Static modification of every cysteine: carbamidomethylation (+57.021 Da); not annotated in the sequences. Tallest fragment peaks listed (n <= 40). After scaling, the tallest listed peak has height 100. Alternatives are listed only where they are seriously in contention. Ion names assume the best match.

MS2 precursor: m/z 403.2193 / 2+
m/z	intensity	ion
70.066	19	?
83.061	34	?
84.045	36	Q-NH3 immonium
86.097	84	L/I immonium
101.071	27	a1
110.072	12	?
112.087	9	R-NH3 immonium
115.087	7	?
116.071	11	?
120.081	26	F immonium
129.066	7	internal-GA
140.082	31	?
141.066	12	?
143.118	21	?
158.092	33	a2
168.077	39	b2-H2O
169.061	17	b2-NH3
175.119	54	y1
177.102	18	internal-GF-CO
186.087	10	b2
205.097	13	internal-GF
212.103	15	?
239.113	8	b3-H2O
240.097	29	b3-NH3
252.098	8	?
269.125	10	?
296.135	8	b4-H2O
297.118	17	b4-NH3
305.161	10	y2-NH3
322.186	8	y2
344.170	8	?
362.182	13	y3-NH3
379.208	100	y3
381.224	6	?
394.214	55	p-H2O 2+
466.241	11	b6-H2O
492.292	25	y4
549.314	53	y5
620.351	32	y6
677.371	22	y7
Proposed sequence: QGAGLGFR (prob. 99%)
Modifications: none; Chemical formula: C35H56N12O10; Theoretical neutral mass: 804.4242 Da; Precursor error: -0.2 ppm; Intensity explained: 80%; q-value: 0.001; Neutral mass: 804.424 Da; Residues whose order the peaks leave open: none

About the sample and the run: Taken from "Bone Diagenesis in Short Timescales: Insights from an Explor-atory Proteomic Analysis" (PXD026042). The biological material was derived from Rattus rattus. Bone decalcified in 10% formic acid; the insoluble pellet was extracted with guanidine hydrochloride, buffer-exchanged, reduced, alkylated, trypsin-digested and C18-desalted; nanoLC-MS/MS on a Q Exactive Plus with a top-10 DDA method. Conditions of this sample: material: limb bone; extract: acid-insoluble guanidine hydrochloride extract. Proteolysis was carried out with trypsin.